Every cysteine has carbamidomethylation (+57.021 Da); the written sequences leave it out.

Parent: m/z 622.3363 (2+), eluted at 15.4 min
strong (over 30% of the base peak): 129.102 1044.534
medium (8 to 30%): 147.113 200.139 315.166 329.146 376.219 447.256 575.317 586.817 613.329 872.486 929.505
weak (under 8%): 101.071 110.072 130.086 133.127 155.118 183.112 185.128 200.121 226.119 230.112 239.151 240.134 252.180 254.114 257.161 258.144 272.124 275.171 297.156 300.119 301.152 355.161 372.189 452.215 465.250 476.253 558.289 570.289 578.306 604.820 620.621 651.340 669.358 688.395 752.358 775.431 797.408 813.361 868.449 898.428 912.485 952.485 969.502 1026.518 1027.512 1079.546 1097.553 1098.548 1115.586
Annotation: 129.10 [y1-H2O], 1044.53 [y10], 929.51 [y9], 200.14 [b2], 872.49 [y8], 315.17 [b3], 586.82 [y11^2], 447.26 [y4], 147.11 [y1], 575.32 [y5], 613.33 [precursor-H2O^2], 376.22 [y3], 372.19 [b4], 258.14 [y2-NH3], 130.09 [y1-NH3], 1027.51 [y10-NH3], 669.36 [b7], 969.50 [b10], 275.17 [y2], 297.16 [b3-H2O], 558.29 [y5-NH3], 1026.52 [y10-H2O], 257.16 [y2-H2O], 797.41 [b8], 1098.55 [b11+i], 1097.55 [b11], 688.40 [y6], 868.45 [b9], 101.07 [imm Q], 775.43 [y7], 476.25 [b10-H2O^2], 912.49 [y9-NH3], 183.11 [b2-NH3], 651.34 [b7-H2O], 230.11 [internal TQ], 452.22 [b5-NH3], 355.16 [b4-NH3], 952.49 [b10-NH3], 465.25 [y9^2], 301.15 [internal KDG], 578.31 [y11-NH3^2], 1079.55 [b11-H2O]
Call: AKDGPSIQATQK
Confidence in the match: 99%
Calculated monoisotopic mass: 1242.6568 Da; Precursor mass error: +1.0 ppm; Matched intensity: 87%; Cleavages seen: 11 of 11; From protein: Transcription termination factor 2 (TTF2, Q9UNY4)

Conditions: The sample is from Homo sapiens. Sample conditions: extract: whole proteome; method: triplex SILAC (light/medium/heavy), basic reversed-phase fractionation, Q Exactive; silac mix: light DMSO, medium lenalidomide 1 uM, heavy lenalidomide 10 uM; fraction: 09. The proteins underwent trypsin digestion. The spectra were recorded with HCD fragmentation.